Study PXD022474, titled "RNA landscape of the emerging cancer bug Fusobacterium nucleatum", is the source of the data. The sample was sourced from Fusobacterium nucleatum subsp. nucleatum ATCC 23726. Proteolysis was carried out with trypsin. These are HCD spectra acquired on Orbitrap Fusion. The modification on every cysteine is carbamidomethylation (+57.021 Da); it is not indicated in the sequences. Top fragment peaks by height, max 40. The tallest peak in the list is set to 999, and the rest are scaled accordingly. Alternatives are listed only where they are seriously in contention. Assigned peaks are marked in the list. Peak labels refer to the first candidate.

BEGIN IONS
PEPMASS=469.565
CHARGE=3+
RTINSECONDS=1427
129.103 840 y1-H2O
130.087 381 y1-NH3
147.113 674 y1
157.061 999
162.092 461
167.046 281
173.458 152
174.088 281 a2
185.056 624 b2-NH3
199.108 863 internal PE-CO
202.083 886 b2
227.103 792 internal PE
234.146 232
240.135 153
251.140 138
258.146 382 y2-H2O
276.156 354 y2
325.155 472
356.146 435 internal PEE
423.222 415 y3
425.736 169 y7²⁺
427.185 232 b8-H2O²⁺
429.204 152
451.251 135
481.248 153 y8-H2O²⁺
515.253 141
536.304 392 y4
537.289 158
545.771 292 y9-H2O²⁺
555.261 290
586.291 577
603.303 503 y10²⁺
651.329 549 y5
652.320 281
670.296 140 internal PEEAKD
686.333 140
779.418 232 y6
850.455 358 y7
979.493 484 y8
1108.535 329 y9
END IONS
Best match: SNPEEAKDLFEK (confidence 99%)
PTMs: none
Theoretical neutral mass: 1405.6725 Da
Protein match: Pyruvate synthase (nifJ, D5RD18)
Neutral mass: 1405.673 Da
Order not shown by the fragments: S1-N2